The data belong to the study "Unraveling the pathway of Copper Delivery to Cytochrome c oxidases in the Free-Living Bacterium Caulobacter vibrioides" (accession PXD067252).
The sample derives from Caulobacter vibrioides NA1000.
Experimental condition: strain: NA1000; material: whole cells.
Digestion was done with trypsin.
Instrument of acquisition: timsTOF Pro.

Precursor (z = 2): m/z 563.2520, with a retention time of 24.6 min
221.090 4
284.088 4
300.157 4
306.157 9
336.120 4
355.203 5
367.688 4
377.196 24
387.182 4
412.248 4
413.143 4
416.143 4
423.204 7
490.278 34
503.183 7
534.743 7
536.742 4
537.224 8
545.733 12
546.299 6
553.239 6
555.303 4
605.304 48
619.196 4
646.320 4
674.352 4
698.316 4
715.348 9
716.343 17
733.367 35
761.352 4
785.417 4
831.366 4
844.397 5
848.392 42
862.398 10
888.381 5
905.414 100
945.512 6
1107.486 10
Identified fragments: y2 +MR = 306.157, y3 +A = 377.196, y4 +L = 490.278, y5 +D = 605.304, y6 +Q = 733.367, y7 +D = 848.392, y8 +G = 905.414, y9(2+) +Y = 534.743, b2 +GY = 221.090, y6-H2O = 715.348, y6-NH3 = 716.343, y7-NH3 = 831.366, y8-NH3 = 888.381, b5-H2O = 503.183, b6-NH3 = 619.196, internal DLA = 300.157, internal YGD = 336.120, internal GDQD = 416.143
Suggested sequence: GYGDQDLAMR
Probability: 99%
Could also be: none found
Mods: none; Mass error: -2.3 ppm; Matched intensity: 75%; Cleavages seen: 8 of 9; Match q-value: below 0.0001; Organism: Caulobacter vibrioides; Observed mass: 1124.489 Da; Order taken from the database: M9-R10